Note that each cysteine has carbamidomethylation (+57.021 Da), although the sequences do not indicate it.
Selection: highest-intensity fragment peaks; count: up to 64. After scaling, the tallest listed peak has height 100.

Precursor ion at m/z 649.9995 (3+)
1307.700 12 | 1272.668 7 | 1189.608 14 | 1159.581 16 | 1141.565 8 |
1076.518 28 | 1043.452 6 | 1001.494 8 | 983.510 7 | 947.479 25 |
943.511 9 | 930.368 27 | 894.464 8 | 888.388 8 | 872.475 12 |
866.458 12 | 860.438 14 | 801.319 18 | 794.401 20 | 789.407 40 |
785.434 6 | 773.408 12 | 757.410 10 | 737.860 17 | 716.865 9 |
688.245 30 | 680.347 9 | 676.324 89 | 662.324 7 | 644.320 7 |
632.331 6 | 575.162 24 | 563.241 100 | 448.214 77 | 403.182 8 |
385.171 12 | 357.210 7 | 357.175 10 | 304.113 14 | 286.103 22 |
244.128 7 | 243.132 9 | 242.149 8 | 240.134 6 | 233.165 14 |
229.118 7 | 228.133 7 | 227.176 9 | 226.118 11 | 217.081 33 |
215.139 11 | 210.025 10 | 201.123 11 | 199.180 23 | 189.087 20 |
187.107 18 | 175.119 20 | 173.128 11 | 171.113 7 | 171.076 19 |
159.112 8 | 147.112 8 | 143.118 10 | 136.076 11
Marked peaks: 563.241 y5, 676.324 y6, 448.214 y4, 789.407 y7, 217.081 b2, 1076.518 y10, 947.479 y9, 199.180 int(LL-CO), 286.103 b3-H2O, 175.119 y1, 189.087 a2, 187.107 int(SV), 1159.581 b11, 1189.608 y11, 304.113 b3, 860.438 y8, 773.408 y14^2+, 385.171 b4-H2O, 872.475 b8, 866.458 y16^2+, 201.123 int(LD-CO), 215.139 int(IE-CO), 227.176 int(LL), 243.132 int(IE), 716.865 y13^2+, 159.112 int(SV-CO), 1141.565 b11-H2O, 403.182 b4, 244.128 int(DK), 644.320 precursor-NH3^3+, 357.210 int(LDK), 1272.668 b12, 229.118 int(LD), 983.510 b9-H2O
Call: TDSVLDKIESALLDGSER
Estimated probability: 99%
Modifications: none; Formula: C81H138N22O33; Error: -1.5 ppm; Protein: Nidogen-2 (NID2, Q14112); Residues: 1203-1220; Precursor neutral mass: 1946.977 Da; Stretches of unproven order: T1-D2, D6-K7, G15-E17

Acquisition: The sample originates from Homo sapiens. Fragmented using HCD.